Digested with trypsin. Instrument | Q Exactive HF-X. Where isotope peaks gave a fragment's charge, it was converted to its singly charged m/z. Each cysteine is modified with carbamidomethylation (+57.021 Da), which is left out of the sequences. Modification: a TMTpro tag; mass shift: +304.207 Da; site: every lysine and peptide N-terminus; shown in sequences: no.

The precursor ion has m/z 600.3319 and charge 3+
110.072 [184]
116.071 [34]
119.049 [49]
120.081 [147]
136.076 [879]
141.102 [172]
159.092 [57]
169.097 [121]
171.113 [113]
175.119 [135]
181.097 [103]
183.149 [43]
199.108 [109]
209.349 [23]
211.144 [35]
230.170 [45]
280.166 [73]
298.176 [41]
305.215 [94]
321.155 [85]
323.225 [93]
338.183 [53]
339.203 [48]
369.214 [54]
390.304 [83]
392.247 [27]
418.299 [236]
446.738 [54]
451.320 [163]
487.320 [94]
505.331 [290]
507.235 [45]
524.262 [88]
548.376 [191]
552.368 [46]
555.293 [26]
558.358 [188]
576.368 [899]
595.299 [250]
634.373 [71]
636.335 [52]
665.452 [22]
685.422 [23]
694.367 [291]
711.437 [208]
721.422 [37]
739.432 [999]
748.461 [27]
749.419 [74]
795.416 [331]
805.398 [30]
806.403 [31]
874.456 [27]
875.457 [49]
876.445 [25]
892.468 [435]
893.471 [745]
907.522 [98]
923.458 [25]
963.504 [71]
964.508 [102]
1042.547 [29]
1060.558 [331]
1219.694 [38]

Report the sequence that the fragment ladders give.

In neutral form, the 3+ precursor at m/z 600.3319 has a mass of 1797.974 Da.

y series (read from the C-terminus; start 19.018, water plus a proton):
y1 175.119: +156.101 = R
y2 338.183: +163.064 = Y
y3 524.262: +186.079 = W
y4 595.299: +71.037 = A
y5 694.367: +99.068 = V
y6 795.416: +101.049 = T
y7 892.468: +97.052 = P
y8 963.504: +71.036 = A
y9 1060.558: +97.054 = P
Intact peptide (MH+) less the final y ion: 738.42 = a stretch that the mass alone does not identify

Reading the b ions from the N-terminus, with a proton (1.007) as the start:
b1 418.299: +417.292 = L/I with the terminal +304.21
b2 505.331: +87.032 = S
b3 576.368: +71.037 = A
b4 739.432: +163.064 = Y
b6 907.522: +168.090 = a gap that fits A + P (order open)

The peptide comes out as ISAYPAPTVAWYR, calculated mass 1797.974 Da. The steps do not tell L from I, so the letters chosen there are not shown by the ladders.

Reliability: 0.99
Annotation:
m/z 175.119: y1+
m/z 338.183: y2+
m/z 524.262: y3+
m/z 595.299: y4+
m/z 694.367: y5+
m/z 795.416: y6+
m/z 892.468: y7+
m/z 446.738: y7++
m/z 963.504: y8+
m/z 1060.558: y9+
m/z 418.299: b1+
m/z 505.331: b2+
m/z 576.368: b3+
m/z 739.432: b4+
m/z 907.522: b6+
m/z 321.155: y2-NH3+
m/z 507.235: y3-NH3+
m/z 874.456: y7-H2O+
m/z 1042.547: y9-H2O+
m/z 487.320: b2-H2O+
m/z 558.358: b3-H2O+
m/z 721.422: b4-H2O+
m/z 390.304: a1+
m/z 548.376: a3+
m/z 711.437: a4+
m/z 141.102: int PA-CO
m/z 169.097: int PA
m/z 171.113: int VA
m/z 181.097: int PT-H2O
m/z 199.108: int PT
m/z 280.166: int PTV-H2O
m/z 298.176: int PTV
m/z 369.214: int APTV
m/z 555.293: int PTVAW
m/z 136.076: imm. Y
m/z 159.092: imm. W
m/z 305.215: cleaved tag